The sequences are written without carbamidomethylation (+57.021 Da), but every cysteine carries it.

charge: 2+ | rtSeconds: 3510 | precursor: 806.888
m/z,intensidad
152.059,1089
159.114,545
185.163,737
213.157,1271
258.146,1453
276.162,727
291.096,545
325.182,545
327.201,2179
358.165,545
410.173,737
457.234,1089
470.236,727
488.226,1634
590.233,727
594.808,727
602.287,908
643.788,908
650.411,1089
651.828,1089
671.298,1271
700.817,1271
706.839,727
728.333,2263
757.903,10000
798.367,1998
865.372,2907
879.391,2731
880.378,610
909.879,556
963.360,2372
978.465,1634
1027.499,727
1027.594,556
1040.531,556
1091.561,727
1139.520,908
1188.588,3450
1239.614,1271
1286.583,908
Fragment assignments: 488.226: y4, 602.287: y5, 963.360: y8, 1286.583: y11, 643.788: y11(2+), 700.817: y12(2+), 213.157: b2, 327.201: b3, 650.411: b6, 258.146: y2-18, 671.298: y6-98, 728.333: y7-98, 865.372: y8-98, 978.465: y9-98, 1091.561: y10-98, 1188.588: y11-98, 594.808: y11-98(2+), 651.828: y12-98(2+), 185.163: a2, 757.903: p-98(2+), 798.367: p-17(2+), 325.182: int NPL
Top candidate: LVNPLLHGS[Phospho]NPDEK (prob. 0.99)
Formula: C67H110N19O25P
Bond coverage: 5 of 13
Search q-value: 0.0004
Observed mass: 1611.761 Da
Residues whose order the peaks leave open: L1-V2, P4-L6, H7-S9, P11-K14

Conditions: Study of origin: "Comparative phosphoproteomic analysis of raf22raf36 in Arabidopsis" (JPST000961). Species sampled: Arabidopsis thaliana. Enzyme used for proteolysis: trypsin. Acquisition was done on TripleTOF 5600.